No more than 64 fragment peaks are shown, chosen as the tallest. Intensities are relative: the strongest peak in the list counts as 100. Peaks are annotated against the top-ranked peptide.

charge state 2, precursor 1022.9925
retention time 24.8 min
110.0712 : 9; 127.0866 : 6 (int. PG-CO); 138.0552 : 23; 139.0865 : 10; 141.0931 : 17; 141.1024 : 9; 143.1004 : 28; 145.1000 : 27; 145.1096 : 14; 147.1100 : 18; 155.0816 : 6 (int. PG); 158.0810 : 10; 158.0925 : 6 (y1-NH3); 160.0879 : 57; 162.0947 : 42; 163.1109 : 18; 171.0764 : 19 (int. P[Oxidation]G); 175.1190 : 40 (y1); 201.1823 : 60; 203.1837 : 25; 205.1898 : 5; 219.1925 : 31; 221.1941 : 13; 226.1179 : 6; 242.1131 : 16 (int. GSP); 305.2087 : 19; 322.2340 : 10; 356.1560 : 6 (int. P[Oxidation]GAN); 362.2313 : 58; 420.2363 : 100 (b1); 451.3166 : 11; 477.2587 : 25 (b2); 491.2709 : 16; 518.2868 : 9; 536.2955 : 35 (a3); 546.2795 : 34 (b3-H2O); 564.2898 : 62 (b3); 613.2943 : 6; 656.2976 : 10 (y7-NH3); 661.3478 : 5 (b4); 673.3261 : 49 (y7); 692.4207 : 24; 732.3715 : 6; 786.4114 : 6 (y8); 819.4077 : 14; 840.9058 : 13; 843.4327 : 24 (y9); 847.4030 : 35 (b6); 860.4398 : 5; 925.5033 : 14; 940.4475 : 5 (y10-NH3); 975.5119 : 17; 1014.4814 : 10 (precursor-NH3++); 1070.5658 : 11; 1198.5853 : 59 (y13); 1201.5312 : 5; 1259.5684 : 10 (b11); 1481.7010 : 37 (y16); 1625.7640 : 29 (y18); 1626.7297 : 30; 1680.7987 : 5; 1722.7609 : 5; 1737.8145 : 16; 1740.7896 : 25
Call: [iTRAQ8plex]-DGSPGEP[Oxidation]GANGLP[Oxidation]GAAGER, 70% or something unlisted, 30%
Precursor neutral mass: 2043.970 Da

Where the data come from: This one is from Homo sapiens. Recorded for this sample: material: uterosacral ligament connective tissue. Proteolysis: trypsin. The instrument used was Q Exactive.